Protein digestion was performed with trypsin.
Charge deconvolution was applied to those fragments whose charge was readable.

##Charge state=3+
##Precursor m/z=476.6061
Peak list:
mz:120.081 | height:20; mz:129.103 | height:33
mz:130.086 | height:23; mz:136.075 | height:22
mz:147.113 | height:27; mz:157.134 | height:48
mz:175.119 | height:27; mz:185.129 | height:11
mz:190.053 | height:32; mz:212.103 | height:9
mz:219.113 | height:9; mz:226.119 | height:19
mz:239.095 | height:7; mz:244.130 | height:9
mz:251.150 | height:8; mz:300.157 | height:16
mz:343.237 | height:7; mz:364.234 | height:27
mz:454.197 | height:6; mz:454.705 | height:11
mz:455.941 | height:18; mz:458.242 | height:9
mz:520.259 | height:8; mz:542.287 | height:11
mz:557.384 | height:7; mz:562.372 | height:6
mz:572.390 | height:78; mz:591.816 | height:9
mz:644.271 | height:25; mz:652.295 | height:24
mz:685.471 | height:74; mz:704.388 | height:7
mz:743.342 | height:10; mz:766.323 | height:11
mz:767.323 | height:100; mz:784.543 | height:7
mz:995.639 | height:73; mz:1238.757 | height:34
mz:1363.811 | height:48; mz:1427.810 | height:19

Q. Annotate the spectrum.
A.
572.390  y5
685.471  y6
995.639  y9
157.134  int. LA-CO
1238.757  y11
129.103  y1-H2O
190.053  b1
147.113  y1
644.271  b5
130.086  y1-NH3
1427.810  precursor
542.287  b9^2+
185.129  int. LA
743.342  b6
591.816  b10^2+
212.103  int. PN
244.130  int. DK
343.237  y6^2+
784.543  y7
562.372  y10^2+

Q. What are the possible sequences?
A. [+42.0106]-M[+15.9949]DKPNVLARVVK (99%)

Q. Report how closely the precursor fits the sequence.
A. The mass error is -0.1 ppm, as the calculated m/z is 476.6061.